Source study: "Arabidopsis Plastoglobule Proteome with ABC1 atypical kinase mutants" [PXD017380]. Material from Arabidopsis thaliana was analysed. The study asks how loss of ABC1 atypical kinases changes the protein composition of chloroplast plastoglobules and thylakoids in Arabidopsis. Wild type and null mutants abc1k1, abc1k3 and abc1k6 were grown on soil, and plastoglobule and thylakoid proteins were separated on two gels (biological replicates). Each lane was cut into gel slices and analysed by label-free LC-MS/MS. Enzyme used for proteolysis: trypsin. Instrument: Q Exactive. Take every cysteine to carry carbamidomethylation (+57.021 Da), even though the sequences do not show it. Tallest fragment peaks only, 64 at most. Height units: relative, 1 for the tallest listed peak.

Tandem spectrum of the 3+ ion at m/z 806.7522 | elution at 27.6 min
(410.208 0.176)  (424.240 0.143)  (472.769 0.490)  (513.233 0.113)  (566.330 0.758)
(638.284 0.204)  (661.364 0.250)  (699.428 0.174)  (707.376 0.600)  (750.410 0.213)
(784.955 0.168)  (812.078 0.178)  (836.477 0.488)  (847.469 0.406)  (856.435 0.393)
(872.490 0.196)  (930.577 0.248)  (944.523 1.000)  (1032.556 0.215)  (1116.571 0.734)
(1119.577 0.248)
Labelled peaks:
566.330	y5
750.410	y7 +PS
847.469	y8 +P
424.240	y8^2
944.523	y9 +P
472.769	y9^2
856.435	y17^2
707.376	b6
1116.571	b10
Proposed peptides:
  [Formyl]-EPQKPVPPSQPSSSPPPSPPPQK (prob. 30%)
  EPQK[Formyl]PVPPSQPSSSPPPSPPPQK (prob. 5%)
Positional isomers that this scan does not fully resolve.